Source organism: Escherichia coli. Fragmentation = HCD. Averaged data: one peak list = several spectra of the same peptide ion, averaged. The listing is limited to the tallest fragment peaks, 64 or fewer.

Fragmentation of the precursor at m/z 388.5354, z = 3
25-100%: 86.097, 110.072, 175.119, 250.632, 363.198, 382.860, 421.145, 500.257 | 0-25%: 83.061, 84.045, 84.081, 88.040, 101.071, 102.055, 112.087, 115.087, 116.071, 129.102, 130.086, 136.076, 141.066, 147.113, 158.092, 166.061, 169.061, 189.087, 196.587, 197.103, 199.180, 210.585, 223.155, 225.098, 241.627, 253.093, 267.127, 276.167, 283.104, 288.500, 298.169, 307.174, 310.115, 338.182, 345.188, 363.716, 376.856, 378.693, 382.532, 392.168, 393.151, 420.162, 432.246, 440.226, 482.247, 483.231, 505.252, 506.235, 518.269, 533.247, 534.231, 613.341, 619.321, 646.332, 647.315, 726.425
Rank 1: QGDHLLHSTR
Assignment confidence: high, 99%
Modifications: none
Elemental formula: C48H78N18O16
Calculated mass: 1162.5843 Da
Intensity explained: 82%
From protein: Chaperone protein DnaK (dnaK, P0A6Y8)
Residues: 538-547
Protein's organism: Escherichia coli
Order not shown by the fragments: G2-D3
Assigned peaks:
175.119 → y1
276.167 → y2
363.198 → y3
500.257 → y4
250.632 → y4++
613.341 → y5
307.174 → y5++
726.425 → y6
363.716 → y6++
432.246 → y7++
288.500 → y7+++
518.269 → y9++
345.188 → y3-H2O
482.247 → y4-H2O
483.231 → y4-NH3
241.627 → y4-H2O++
298.169 → y5-H2O++
169.061 → b2-NH3
283.104 → b3-H2O
420.162 → b4-H2O
421.145 → b4-NH3
210.585 → b4-H2O++
533.247 → b5-H2O
534.231 → b5-NH3
267.127 → b5-H2O++
646.332 → b6-H2O
647.315 → b6-NH3
101.071 → a1
158.092 → a2
382.532 → precursor-H2O+++
382.860 → precursor-NH3+++
189.087 → int(ST)
197.103 → int(HS-CO)
225.098 → int(HS)
253.093 → int(DH)
310.115 → int(GDH)
338.182 → int(LHS)
84.045 → imm Q-NH3
86.097 → imm L/I
88.040 → imm D
110.072 → imm H
112.087 → imm R-NH3